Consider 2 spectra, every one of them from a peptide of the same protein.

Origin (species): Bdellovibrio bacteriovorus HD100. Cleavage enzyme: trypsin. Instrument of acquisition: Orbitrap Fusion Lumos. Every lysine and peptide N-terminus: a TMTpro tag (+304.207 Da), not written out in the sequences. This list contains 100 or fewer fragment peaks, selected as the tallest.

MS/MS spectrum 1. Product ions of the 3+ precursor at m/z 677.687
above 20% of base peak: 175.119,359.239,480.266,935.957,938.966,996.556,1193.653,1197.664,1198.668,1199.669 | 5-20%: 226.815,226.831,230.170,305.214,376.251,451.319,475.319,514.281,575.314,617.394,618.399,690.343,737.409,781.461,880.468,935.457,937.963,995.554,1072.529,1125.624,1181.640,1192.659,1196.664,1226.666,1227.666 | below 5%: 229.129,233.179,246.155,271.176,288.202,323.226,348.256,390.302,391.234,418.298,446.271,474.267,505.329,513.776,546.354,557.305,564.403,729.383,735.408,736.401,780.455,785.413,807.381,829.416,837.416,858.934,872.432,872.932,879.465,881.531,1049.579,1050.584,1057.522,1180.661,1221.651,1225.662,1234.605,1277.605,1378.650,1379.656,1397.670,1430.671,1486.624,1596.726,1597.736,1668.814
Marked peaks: 175.119 is y1 +R | 288.202 is y2 +L | 359.239 is y3 +A | 446.271 is y4 +S | 575.314 is y5 +E | 690.343 is y6 +D | 480.266 is y8++ +LR | 807.381 is y14++ | 418.298 is b1 +I | 505.329 is b2 +S | 1072.529 is b7 | 872.432 is b13++ | 271.176 is y2-NH3 | 557.305 is y5-H2O | 829.416 is y7-NH3 | 1057.522 is y9-NH3 | 1277.605 is y11-NH3 | 1378.650 is y12-NH3 | 1596.726 is y14-NH3 | 390.302 is a1 | 305.214 is whole tag | 872.932 is b13++ isotope | 1379.656 is y12-NH3 isotope | 1597.736 is y14-NH3 isotope
Matches:
#1 ISMTYGDLRDESALR: secure, 99%
Another precursor seems to contribute: AVAAYVDIAR, charge 2, m/z 676.90; its peaks: 246.155 is y2 | 474.267 is y4 | 475.319 is b2 | 546.354 is b3 | 617.394 is b4 | 736.401 is y6 | 780.455 is b5

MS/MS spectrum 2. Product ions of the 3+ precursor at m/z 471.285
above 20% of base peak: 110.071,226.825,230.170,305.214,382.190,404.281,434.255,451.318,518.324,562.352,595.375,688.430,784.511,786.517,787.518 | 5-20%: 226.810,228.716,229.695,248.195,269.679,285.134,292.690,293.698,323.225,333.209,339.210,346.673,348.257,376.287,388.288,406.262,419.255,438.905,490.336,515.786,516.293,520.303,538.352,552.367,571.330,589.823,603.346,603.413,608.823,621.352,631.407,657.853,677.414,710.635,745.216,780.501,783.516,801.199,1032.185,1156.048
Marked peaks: 451.318 is y1 +K | 538.352 is y2 +S | 269.679 is y2++ | 595.375 is y3 +G | 404.281 is b1 +V | 518.324 is b2 +N | 631.407 is b3 +L | 688.430 is b4 +G | 376.287 is a1 | 603.413 is a3 | 305.214 is whole tag
Matches:
#1 VNLGEGSK: secure, 99%

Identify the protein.
CDP-D-glucose-4,6-dehydratase (rfbG, Q6MMG6).

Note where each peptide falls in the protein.
ISMTYGDLRDESALR (57-71), VNLGEGSK (285-292).

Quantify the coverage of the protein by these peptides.
In residues: 23 of 341, or 7%.